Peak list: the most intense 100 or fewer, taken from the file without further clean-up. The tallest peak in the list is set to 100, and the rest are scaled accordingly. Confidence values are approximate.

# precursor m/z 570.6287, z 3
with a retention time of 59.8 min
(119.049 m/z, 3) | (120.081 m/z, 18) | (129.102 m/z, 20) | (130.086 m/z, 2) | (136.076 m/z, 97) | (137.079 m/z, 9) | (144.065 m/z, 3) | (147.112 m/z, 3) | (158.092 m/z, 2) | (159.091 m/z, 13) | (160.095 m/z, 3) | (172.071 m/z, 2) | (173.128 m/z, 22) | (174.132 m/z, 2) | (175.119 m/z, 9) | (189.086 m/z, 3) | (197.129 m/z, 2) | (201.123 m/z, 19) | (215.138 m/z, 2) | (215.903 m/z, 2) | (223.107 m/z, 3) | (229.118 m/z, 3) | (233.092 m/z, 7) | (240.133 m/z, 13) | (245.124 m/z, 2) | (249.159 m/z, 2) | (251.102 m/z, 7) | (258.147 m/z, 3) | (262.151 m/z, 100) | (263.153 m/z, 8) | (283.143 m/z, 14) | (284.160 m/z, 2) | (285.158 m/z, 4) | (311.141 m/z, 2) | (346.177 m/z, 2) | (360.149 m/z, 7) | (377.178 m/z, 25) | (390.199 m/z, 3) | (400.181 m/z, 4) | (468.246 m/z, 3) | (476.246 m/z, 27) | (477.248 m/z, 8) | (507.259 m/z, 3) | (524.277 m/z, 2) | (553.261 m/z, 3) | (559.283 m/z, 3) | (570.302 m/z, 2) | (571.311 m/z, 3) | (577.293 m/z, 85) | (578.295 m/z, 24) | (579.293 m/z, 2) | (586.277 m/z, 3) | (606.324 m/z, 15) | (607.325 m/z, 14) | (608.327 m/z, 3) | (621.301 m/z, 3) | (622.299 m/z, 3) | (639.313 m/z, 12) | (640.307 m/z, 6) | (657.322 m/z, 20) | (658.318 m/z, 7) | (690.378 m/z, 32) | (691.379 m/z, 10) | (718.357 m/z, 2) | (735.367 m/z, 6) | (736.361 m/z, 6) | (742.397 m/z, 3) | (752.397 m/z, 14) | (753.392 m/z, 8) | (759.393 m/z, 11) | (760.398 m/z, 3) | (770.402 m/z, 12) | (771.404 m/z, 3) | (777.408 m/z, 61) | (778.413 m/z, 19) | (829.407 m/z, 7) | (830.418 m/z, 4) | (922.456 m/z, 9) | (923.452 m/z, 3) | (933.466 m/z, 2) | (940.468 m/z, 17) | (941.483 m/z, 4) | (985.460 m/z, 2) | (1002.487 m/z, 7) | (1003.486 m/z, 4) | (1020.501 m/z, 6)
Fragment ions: {"175.119": "y1", "262.151": "y2", "377.178": "y3", "476.246": "y4", "577.293": "y5", "690.378": "y6", "777.408": "y7", "940.468": "y8", "258.147": "b2", "657.322": "b6", "770.402": "b7", "933.466": "b8", "1020.501": "b9", "158.092": "y1-NH3", "245.124": "y2-NH3", "360.149": "y3-NH3", "559.283": "y5-H2O", "759.393": "y7-H2O", "922.456": "y8-H2O", "718.357": "y13-NH3++", "240.133": "b2-H2O", "524.277": "b5-H2O", "639.313": "b6-H2O", "752.397": "b7-H2O", "1002.487": "b9-H2O", "172.071": "int. NG", "173.128": "int. SL-CO", "197.129": "int. LT-H2O", "201.123": "int. SL", "215.138": "int. LT", "223.107": "int. YS-CO", "229.118": "int. ID", "233.092": "int. YS-H2O", "251.102": "int. YS", "285.158": "int. NGI", "400.181": "int. NGID", "136.076": "imm(Y)", "137.079": "imm(Y) isotope", "174.132": "int. SL-CO isotope", "263.153": "y2 isotope", "477.248": "y4 isotope", "578.295": "y5 isotope", "579.293": "y5 2nd isotope", "691.379": "y6 isotope", "760.398": "y7-H2O isotope", "771.404": "b7 isotope", "778.413": "y7 isotope", "923.452": "y8-H2O isotope", "1003.486": "b9-H2O isotope"}
Likeliest peptide: EKNGIDIYSLTVDSR
Assignment confidence: 0.99
Monoisotopic mass: 1708.8632 Da
Error: +0.6 ppm
Explained intensity: 79%
Backbone bonds with an ion: 10 of 14
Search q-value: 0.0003
Protein match: Inter-alpha-trypsin inhibitor heavy chain H4 (ITIH4, Q14624)
Position in protein: 29-43
Neutral mass: 1708.864 Da
Peptide ends: one end was not made by the enzyme

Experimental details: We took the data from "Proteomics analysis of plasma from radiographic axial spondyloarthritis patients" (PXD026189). The biological material was derived from Homo sapiens. Conditions of this sample: material: depleted plasma; treatment: adalimumab; clinical group: axial spondyloarthritis, responder. Enzymatic digestion was performed using trypsin. Spectrometer: Q Exactive HF.